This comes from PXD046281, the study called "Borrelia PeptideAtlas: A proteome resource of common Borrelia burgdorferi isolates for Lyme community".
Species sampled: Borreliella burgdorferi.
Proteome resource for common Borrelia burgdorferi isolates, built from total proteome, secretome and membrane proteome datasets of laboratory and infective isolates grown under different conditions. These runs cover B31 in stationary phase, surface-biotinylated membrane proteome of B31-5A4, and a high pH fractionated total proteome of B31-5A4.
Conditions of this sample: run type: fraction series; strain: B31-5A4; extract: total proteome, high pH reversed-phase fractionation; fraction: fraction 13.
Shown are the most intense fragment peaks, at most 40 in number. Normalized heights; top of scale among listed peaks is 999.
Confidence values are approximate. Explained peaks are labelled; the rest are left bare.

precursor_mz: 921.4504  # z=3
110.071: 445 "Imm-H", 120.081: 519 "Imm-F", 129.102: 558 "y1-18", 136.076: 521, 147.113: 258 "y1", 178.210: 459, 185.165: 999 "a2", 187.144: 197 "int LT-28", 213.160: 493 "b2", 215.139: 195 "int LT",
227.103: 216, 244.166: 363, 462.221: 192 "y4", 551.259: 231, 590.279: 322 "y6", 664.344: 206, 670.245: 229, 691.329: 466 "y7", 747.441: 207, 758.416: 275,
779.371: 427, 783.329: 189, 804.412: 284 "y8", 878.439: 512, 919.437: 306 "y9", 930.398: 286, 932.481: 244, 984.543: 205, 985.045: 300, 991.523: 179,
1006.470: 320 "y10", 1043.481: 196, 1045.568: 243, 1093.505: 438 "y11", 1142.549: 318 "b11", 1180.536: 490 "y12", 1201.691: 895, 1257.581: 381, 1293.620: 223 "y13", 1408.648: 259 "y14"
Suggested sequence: IVSGGTDN[Deamidated]HLFLVDLSSSDLTGADAEK (0.99)
Modifications: deamidation on N8 | Elemental formula: C118H188N30O46 | Calculated monoisotopic mass: 2761.3294 Da | Intensity explained: 52% | Observed mass: 2761.329 Da | Stretches of unproven order: I1-V2, S3-F11, L12-V13, G22-A23, D24-E26